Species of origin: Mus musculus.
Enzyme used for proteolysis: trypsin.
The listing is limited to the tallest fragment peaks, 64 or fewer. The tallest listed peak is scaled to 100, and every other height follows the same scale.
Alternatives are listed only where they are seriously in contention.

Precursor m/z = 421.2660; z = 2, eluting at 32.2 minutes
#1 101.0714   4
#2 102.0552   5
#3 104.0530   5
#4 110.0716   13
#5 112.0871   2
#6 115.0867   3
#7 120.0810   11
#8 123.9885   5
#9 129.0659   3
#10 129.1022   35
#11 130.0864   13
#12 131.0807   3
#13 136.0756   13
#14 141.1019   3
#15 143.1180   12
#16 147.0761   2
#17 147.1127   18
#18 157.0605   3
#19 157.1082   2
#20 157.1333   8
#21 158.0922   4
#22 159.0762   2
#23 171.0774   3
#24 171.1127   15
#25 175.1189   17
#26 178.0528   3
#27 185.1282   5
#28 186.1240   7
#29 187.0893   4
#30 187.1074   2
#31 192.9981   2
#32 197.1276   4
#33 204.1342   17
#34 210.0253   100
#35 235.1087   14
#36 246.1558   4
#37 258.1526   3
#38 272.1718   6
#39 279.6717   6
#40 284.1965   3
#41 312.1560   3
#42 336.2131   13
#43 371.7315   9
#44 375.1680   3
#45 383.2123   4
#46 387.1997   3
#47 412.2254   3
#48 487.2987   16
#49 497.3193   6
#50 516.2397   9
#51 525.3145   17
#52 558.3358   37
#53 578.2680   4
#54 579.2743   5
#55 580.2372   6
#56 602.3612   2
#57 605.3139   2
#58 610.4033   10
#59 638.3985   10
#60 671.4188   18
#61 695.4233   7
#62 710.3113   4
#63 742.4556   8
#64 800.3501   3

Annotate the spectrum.
Imm-R-NH3: 112.0871
y1-H2O: 129.1022
y1-NH3: 130.0864
y1: 147.1127
y2-H2O: 186.1240
y2-NH3: 187.1074
y2: 204.1342
a5: 497.3193
b5: 525.3145
a6: 610.4033
b6: 638.3985
b7: 695.4233

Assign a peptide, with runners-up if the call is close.
RPASLIGK [0.95]

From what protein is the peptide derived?
Adenylate cyclase type 9 (Adcy9, P51830), residues 973 to 980.

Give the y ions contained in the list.
y1 and y2.

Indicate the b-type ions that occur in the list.
b5, b6 and b7.